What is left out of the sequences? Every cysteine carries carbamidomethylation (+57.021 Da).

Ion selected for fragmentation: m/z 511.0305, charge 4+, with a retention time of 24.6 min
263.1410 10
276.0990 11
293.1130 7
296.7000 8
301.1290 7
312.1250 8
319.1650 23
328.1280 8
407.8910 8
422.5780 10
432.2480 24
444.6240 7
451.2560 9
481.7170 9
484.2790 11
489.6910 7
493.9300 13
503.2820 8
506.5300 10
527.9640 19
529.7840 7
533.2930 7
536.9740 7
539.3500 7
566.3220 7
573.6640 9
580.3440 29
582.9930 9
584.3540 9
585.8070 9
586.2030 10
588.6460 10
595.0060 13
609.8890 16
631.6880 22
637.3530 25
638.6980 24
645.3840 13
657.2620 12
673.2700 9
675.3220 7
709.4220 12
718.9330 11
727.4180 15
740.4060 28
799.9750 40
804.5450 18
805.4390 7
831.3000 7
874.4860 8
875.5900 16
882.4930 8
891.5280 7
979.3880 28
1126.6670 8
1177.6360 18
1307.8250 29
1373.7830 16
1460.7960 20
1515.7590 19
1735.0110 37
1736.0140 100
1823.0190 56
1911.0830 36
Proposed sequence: MSSHYEAPIRKPLVIGDK (90%)
Modifications: none | Calculated mass: 2040.0826 Da | Precursor error: +5.0 ppm | Explained intensity: 31% | Measured neutral mass: 2040.093 Da
Fragment annotation: y3 = 319.1650; y4 = 432.2480; precursor-H2O++++ = 506.5300; y11-NH3++ = 609.8890; y17+++ = 637.3530; y13-H2O++ = 709.4220; y14++ = 799.9750; b14++ = 805.4390; y15 = 1736.0140; y16 = 1823.0190

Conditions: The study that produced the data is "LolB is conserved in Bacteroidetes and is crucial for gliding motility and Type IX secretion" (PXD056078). The sample was sourced from Flavobacterium johnsoniae. Proteins were proteolysed with trypsin. Instrument of acquisition: timsTOF Pro.